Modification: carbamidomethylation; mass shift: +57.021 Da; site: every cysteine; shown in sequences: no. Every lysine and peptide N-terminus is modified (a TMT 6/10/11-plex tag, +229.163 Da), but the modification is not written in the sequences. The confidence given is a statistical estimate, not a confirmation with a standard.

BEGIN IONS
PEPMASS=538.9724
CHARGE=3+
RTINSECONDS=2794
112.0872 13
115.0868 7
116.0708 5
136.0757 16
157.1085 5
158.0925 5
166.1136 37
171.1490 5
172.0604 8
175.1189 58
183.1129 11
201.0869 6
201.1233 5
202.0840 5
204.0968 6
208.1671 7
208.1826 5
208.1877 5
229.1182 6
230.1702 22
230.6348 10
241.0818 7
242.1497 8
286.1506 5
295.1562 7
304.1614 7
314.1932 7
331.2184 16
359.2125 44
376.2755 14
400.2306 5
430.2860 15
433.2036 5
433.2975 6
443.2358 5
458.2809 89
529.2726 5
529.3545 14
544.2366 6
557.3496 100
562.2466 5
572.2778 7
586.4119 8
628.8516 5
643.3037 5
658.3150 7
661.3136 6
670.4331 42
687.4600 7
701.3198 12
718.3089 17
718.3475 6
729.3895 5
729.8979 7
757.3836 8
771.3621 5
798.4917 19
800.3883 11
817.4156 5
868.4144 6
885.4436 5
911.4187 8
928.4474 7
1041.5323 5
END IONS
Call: EVVLQVEEERR
Match confidence: 0.99
Modified residues: only the fixed ones; Mass error: +0.9 ppm; Share of listed intensity explained: 72%; From protein: Myosin-14 (MYH14, Q7Z406); Position in protein: 1870-1880; Neutral mass: 1613.895 Da
Fragment matches:
  112.0872 imm(R-NH3)
  157.1085 y1-H2O
  158.0925 y1-NH3
  166.1136 y2^2
  175.1189 y1
  201.1233 int VE-CO
  229.1182 int VE
  230.1702 tag ion
  230.6348 y3^2
  242.1497 int LQ
  286.1506 y4-H2O^2
  295.1562 y4^2
  314.1932 y2-NH3
  331.2184 y2
  359.2125 b1
  430.2860 a2
  443.2358 y3-NH3
  458.2809 b2
  529.3545 a3
  544.2366 int EEER
  557.3496 b3
  572.2778 y4-NH3
  628.8516 y10^2
  670.4331 b4
  701.3198 y5-NH3
  718.3475 y5
  798.4917 b5
  800.3883 y6-NH3
  817.4156 y6
  928.4474 y7-NH3
  1041.5323 y8-NH3

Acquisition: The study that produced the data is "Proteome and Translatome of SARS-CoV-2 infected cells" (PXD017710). Sample species: Homo sapiens. Conditions of this sample: run type: fraction series; material: cells; fraction: 1. The proteins underwent trypsin digestion. Precursors were fragmented using HCD; instrument: Q Exactive HF.